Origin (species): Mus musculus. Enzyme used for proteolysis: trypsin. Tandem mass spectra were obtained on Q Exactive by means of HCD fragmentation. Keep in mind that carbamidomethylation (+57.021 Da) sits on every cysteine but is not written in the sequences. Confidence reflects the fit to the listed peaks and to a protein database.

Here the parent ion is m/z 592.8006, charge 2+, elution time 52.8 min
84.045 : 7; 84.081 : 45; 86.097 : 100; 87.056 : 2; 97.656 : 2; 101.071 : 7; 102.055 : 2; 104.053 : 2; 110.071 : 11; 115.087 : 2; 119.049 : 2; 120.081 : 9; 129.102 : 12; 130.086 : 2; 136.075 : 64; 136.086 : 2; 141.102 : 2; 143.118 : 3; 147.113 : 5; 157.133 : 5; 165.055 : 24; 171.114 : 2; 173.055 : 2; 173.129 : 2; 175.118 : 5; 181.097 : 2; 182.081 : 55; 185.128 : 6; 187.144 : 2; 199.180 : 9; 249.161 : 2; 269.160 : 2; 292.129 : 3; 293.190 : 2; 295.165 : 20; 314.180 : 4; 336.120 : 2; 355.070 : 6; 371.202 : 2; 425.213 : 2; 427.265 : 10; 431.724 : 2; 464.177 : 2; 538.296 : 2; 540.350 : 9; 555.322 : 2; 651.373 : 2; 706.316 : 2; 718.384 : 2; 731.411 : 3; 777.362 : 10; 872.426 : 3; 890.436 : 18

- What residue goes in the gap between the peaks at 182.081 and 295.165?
  The residue mass of leucine or isoleucine (L/I) is 113.084, which matches the gap of 113.084.

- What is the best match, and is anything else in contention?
  GDYQK(+114.04)ALLY (prob. 0.99)

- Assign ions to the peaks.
  182.081 [y1+], 295.165 [y2+], 173.055 [b2+], 336.120 [b3+], 464.177 [b4+], 706.316 [b5+], 890.436 [b7+], 872.426 [b7-H2O+], 157.133 [internal AL-CO], 185.128 [internal AL], 292.129 [internal YQ], 314.180 [internal K(+114.04)A], 371.202 [internal QK(+114.04)], 427.265 [internal K(+114.04)AL], 540.350 [internal K(+114.04)ALL], 555.322 [internal QK(+114.04)AL], 84.045 [imm(Q-NH3)], 86.097 [imm(L/I)], 101.071 [imm(Q)], 136.075 [imm(Y)]

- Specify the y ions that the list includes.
  y1 and y2.

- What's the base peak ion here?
  m/z 86.097 is assigned as imm(L/I), that is, the immonium ion of leucine or isoleucine.

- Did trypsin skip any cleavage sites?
  Missed cleavages: none.